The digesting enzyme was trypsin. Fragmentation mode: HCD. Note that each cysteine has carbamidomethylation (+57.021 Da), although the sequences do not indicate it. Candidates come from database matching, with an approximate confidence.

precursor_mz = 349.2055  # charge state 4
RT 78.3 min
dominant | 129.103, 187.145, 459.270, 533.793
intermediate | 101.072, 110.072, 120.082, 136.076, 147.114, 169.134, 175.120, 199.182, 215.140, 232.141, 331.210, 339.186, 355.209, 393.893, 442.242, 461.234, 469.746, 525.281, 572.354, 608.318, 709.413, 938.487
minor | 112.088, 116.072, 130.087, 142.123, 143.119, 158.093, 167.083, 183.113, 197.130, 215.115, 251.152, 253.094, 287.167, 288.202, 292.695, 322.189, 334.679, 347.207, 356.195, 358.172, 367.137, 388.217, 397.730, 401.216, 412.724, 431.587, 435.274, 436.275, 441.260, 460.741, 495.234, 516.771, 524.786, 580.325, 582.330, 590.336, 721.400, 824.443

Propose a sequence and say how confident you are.
TLLKNDHIQVGR - 0.99

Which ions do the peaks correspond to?
187.15,a2
533.79,y9++
459.27,y4
469.75,y8++
232.14,y2
110.07,imm H
175.12,y1
331.21,y3
572.35,y5
101.07,imm Q
525.28,y9-NH3++
442.24,y4-NH3
355.21,y6++
709.41,y6
393.89,y10+++
461.23,y8-NH3++
215.14,b2
938.49,y8
367.14,int. NDH
158.09,y1-NH3
590.34,y10++
824.44,y7
215.12,y2-NH3
412.72,y7++
253.09,int. DH
495.23,int. KNDH
431.59,y11+++
112.09,imm R-NH3
251.15,int. HI
197.13,b2-H2O
356.20,y9+++
441.26,y4-H2O
358.17,int. KND
460.74,y8-H2O++
524.79,y9-H2O++